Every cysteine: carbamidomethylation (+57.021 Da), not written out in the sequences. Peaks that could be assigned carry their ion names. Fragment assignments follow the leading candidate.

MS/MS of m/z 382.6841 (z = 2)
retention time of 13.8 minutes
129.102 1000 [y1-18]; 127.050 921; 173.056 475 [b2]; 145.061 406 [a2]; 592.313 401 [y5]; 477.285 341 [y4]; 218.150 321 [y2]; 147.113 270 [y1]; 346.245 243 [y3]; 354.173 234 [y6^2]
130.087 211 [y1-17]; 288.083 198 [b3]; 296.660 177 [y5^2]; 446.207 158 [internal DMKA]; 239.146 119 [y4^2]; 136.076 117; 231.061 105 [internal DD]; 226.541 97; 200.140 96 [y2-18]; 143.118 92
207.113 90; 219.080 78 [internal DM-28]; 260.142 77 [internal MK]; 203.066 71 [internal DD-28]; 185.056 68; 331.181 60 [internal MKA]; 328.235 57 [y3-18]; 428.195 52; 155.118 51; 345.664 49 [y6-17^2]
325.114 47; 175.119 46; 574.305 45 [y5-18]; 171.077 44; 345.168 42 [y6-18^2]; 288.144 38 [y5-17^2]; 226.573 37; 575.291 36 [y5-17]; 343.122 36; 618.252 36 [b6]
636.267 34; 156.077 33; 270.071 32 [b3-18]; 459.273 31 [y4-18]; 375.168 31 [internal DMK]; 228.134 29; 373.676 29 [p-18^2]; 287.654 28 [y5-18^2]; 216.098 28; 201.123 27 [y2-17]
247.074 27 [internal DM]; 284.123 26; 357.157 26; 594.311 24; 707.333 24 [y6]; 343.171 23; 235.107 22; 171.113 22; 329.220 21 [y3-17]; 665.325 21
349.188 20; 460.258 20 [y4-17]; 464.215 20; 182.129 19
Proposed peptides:
1. GDDMKAK [very high]
Mods: none; Elemental formula: C30H53N9O12S; Theoretical neutral mass: 763.3534 Da; Backbone bonds with an ion: 6 of 6; Taxon: Fervidobacterium pennivorans; Precursor neutral mass: 763.354 Da; Specificity: one end was not made by the enzyme

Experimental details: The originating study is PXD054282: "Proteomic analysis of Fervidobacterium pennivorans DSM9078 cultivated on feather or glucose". The sample analysed here came from Fervidobacterium pennivorans DSM 9078. Conditions of this sample: strain: DSM 9078; genome: CP003260. Proteolysis: trypsin. MS used: Orbitrap Exploris 480.